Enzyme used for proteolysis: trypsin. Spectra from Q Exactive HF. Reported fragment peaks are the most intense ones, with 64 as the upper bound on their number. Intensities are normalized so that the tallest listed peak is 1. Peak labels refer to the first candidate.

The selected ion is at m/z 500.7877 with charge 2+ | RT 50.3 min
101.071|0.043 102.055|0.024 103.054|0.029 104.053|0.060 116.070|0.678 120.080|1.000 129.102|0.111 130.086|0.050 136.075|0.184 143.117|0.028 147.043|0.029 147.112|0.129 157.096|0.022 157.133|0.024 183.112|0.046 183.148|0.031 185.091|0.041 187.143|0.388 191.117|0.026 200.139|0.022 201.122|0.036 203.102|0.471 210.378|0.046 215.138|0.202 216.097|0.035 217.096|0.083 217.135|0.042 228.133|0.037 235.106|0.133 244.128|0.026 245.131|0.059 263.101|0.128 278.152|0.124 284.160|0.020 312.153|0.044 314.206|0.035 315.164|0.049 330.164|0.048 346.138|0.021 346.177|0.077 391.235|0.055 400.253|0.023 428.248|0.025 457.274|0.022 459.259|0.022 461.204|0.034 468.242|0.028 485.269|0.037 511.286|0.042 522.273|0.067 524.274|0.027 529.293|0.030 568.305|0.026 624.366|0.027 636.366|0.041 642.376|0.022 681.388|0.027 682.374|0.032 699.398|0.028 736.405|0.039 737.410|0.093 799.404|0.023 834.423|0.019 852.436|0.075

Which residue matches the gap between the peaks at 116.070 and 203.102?
The two peaks differ by 87.032; this matches serine (S), residue mass 87.032.

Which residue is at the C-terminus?
P, that is, proline.

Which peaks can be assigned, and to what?
116.070 -> y(1) | 203.102 -> y(2) | 215.138 -> b(2) | 314.206 -> b(3) | 529.293 -> b(5) | 642.376 -> b(6) | 699.398 -> b(7) | 185.091 -> y(2)-18 | 284.160 -> y(3)-18 | 568.305 -> y(6)-18 | 511.286 -> b(5)-18 | 624.366 -> b(6)-18 | 681.388 -> b(7)-18 | 682.374 -> b(7)-17 | 187.143 -> a(2) | 244.128 -> internal GVS | 315.164 -> internal VTN | 428.248 -> internal IVTN

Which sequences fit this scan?
TIVTNIGVSP
Confidence in the match: almost certain, 99%
Next best: n/a

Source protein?
Uncharacterized protein LOC116290232 (LOC116290232, A0A6P8H9G2, Actinia tenebrosa), residues 31 to 40.

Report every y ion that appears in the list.
y1 and y2.

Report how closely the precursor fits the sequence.
Calc. m/z 500.7873, error +0.8 ppm.

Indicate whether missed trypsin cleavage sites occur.
None were missed.